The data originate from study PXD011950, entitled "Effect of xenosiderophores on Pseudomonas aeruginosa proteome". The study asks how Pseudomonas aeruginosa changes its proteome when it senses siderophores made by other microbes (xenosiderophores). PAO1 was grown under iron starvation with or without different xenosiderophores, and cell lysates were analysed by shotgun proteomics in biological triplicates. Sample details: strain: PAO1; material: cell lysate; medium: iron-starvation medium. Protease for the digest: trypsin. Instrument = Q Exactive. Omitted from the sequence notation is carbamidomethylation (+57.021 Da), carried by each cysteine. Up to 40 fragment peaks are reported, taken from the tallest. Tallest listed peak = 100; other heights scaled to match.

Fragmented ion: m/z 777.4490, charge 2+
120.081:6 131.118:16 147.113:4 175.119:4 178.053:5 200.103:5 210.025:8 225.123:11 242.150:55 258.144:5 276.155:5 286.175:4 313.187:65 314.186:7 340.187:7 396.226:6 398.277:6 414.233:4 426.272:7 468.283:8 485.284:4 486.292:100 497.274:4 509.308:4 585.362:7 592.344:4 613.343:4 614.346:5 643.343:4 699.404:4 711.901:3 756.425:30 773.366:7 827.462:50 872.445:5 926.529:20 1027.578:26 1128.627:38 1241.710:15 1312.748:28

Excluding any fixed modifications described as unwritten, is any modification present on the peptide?
No, nothing to report.

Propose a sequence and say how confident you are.
IQALTTVAGNVPLEK [almost certain, 99%]

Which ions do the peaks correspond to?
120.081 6 n/a
131.118 16 n/a
147.113 4 y1
175.119 4 n/a
178.053 5 n/a
200.103 5 int QA
210.025 8 n/a
225.123 11 b2-NH3
242.150 55 b2
258.144 5 y2-H2O
276.155 5 y2
286.175 4 int ALT
313.187 65 b3
314.186 7 n/a
340.187 7 int PLE
396.226 6 n/a
398.277 6 a4
414.233 4 y8^2+
426.272 7 b4
468.283 8 y4-H2O
485.284 4 n/a
486.292 100 y4
497.274 4 n/a
509.308 4 b5-H2O
585.362 7 y5
592.344 4 n/a
613.343 4 n/a
614.346 5 n/a
643.343 4 n/a
699.404 4 y6
711.901 3 y14-H2O^2+
756.425 30 y7
773.366 7 n/a
827.462 50 y8
872.445 5 n/a
926.529 20 y9
1027.578 26 y10
1128.627 38 y11
1241.710 15 y12
1312.748 28 y13

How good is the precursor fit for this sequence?
The expected m/z is 777.4485, making the error +0.6 ppm.